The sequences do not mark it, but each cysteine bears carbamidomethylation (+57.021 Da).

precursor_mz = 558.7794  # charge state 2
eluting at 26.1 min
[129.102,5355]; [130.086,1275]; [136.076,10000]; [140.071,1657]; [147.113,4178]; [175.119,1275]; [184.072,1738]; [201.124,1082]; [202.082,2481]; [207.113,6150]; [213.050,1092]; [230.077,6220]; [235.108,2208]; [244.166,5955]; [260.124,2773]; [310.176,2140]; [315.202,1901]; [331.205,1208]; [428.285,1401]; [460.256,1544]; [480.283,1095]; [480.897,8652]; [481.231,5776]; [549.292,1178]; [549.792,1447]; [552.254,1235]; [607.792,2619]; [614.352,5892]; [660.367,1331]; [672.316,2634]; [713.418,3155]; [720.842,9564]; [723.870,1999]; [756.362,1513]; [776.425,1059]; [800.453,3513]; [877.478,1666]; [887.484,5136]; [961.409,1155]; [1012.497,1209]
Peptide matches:
* NDSSVADLAPK - 0.99
Mods: none; Theoretical neutral mass: 1115.5459 Da; Precursor error: -1.4 ppm; Cleavages seen: 8 of 10; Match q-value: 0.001
Assigned peaks:
147.113  y1
244.166  y2
315.202  y3
428.285  y4
614.352  y6
713.418  y7
800.453  y8
887.484  y9
230.077  b2
129.102  y1-H2O
130.086  y1-NH3
213.050  b2-NH3
202.082  a2

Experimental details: Conditions of this sample: run type: standard; material: synthetic tryptic peptide pool. Spectra were acquired by HCD fragmentation; the instrument was Orbitrap Fusion ETD. The peptides are synthetic standards.